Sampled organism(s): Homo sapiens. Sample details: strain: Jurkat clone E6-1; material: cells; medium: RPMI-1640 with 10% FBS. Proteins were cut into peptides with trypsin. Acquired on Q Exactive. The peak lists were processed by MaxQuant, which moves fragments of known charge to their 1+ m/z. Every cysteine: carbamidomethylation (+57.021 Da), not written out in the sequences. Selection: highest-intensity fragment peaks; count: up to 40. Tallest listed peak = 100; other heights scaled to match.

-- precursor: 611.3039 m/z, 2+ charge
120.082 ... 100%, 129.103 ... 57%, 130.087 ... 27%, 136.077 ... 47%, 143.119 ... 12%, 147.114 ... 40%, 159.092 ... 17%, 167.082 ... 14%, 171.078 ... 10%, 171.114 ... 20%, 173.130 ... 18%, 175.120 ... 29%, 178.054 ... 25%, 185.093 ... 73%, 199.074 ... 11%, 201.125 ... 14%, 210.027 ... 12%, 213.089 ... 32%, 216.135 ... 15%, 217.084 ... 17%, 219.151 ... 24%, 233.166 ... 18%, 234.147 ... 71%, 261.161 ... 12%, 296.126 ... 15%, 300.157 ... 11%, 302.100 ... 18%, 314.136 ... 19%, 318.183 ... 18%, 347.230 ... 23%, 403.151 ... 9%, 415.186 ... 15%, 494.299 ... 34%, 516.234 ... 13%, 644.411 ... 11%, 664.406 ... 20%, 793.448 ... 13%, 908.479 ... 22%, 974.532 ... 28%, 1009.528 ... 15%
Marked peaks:
147.114,y1+ +K
234.147,y2+ +S
347.230,y3+ +I
494.299,y4+ +F
664.406,y6+ +GI
793.448,y7+ +E
908.479,y8+ +D
1009.528,y9+ +T
213.089,b2+ +DP
314.136,b3+ +T
129.103,y1-H2O+
130.087,y1-NH3+
216.135,y2-H2O+
296.126,b3-H2O+
185.093,a2+
143.119,internal GI-CO
171.114,internal GI
173.130,internal IS-CO
199.074,internal TD-H2O
201.125,internal IS
217.084,internal TD
233.166,internal IF-CO
261.161,internal IF
300.157,internal EGI
302.100,internal DEG
318.183,internal GIF
403.151,internal TDEG
415.186,internal DEGI
120.082,imm. F
Rank 1: DPTDEGIFISK
Estimated probability: 99%
Molecular formula: C54H84N12O20; Monoisotopic mass: 1220.5925 Da; Mass error: +0.6 ppm; Matched intensity: 77%; Cleavages seen: 8 of 10; Source protein: Protein scribble homolog (SCRIB, Q14160); Neutral mass: 1220.593 Da; Residues whose order the peaks leave open: D1-P2, G6-I7